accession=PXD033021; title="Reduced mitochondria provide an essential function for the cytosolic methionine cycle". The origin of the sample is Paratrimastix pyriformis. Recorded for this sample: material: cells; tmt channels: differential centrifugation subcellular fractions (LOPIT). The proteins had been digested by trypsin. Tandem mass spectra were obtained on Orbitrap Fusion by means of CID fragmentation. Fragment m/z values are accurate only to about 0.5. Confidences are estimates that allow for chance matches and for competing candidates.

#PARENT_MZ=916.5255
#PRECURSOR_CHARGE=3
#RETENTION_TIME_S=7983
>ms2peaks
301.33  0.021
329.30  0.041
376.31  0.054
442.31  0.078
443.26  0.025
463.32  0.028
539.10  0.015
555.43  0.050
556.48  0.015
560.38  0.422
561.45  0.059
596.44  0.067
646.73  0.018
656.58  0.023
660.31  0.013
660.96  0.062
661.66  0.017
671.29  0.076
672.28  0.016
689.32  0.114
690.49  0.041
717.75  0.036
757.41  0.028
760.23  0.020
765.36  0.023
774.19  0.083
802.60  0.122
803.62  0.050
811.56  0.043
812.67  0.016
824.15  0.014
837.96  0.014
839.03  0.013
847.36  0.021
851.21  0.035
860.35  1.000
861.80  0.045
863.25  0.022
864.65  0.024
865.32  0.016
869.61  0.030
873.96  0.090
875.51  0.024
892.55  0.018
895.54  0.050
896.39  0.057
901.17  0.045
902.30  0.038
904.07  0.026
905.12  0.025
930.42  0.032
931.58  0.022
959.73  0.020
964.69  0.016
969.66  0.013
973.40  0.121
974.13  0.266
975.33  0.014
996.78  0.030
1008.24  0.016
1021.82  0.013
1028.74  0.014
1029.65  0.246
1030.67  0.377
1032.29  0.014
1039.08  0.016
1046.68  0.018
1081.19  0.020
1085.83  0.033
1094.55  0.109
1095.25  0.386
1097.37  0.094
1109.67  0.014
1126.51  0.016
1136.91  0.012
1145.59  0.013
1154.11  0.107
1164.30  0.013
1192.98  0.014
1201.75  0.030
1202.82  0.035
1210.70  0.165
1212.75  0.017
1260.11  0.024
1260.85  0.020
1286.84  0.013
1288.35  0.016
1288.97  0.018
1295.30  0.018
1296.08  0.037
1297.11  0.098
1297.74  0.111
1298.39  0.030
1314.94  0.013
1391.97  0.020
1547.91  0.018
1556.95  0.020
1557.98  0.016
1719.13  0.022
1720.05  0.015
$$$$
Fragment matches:
376.31,y1 +K(+229.16)
463.32,y2 +S
560.38,y3 +P
689.32,y4 +E
930.42,y6 +QI
1029.65,y7 +V
1201.75,y9 +GD
1097.37,y17++
1154.11,y18++ +I
329.30,b1 +(+229.16)-V
442.31,b2 +L
555.43,b3 +I
656.58,b4 +T
757.41,b5 +T
596.44,b8++ +YRD
660.96,b9++ +E
774.19,b11++ +LL
860.35,b13++ +GD
973.40,b15++ +VQ
1094.55,b17++ +IE
1297.74,y10-NH3
301.33,a1
802.60,y5 or b12++
443.26,b2 isotope
556.48,b3 isotope
561.45,y3 isotope
690.49,y4 isotope
931.58,y6 isotope
Call: (+229.16)-VLITTYRDELLGDVQIEPSK(+229.16) 99%
Modified residues: a TMT 6/10/11-plex tag on the N-terminus and a TMT 6/10/11-plex tag on K20
Molecular formula: C118[13C]8H209N27[15N]2O38
Share of listed intensity explained: 52%
Backbone bonds with an ion: 15 of 19
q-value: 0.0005
Termini: one end was not made by the enzyme
Order not shown by the fragments: Y6-D8, G12-D13